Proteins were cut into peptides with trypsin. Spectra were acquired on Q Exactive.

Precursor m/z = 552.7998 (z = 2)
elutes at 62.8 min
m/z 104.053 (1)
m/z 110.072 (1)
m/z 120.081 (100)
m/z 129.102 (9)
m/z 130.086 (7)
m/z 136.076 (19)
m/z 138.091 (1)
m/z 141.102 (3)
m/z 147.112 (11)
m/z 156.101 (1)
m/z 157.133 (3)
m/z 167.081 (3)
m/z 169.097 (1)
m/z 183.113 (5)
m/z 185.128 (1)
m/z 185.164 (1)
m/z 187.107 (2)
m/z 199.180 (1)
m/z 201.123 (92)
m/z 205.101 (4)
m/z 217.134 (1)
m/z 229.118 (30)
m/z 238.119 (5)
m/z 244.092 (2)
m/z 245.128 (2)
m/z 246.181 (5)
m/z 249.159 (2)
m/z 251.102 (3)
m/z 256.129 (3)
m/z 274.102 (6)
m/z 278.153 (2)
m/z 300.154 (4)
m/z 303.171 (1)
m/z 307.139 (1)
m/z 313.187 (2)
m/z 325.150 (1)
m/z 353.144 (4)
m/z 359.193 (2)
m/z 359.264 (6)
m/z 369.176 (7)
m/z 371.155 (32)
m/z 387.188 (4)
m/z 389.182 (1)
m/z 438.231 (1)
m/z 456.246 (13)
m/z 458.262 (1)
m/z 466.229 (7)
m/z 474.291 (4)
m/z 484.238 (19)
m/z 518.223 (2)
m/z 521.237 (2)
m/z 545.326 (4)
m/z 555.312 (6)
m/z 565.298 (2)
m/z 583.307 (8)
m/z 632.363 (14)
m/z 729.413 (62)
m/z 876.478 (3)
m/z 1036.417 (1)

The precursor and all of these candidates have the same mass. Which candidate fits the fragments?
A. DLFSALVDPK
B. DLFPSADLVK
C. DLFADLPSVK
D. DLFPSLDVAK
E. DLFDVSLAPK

Answer: B
Series b and y, matched ions: 6 for A, 9 for B, 5 for C, 6 for D and 4 for E.

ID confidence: confident
Fragment matches:
immonium F: 120.081
y1-H2O: 129.102
y1-NH3: 130.086
y1: 147.112
a2: 201.123
int FP-CO: 217.134
b2: 229.118
int PSA-H2O: 238.119
int FP: 245.128
y2: 246.181
int PSA: 256.129
int SAD: 274.102
int ADL: 300.154
y3: 359.264
int PSAD: 371.155
int SADL: 387.188
y4: 474.291
int PSADL: 484.238
y5: 545.326
int PSADLV: 583.307
y6: 632.363
y7: 729.413
y8: 876.478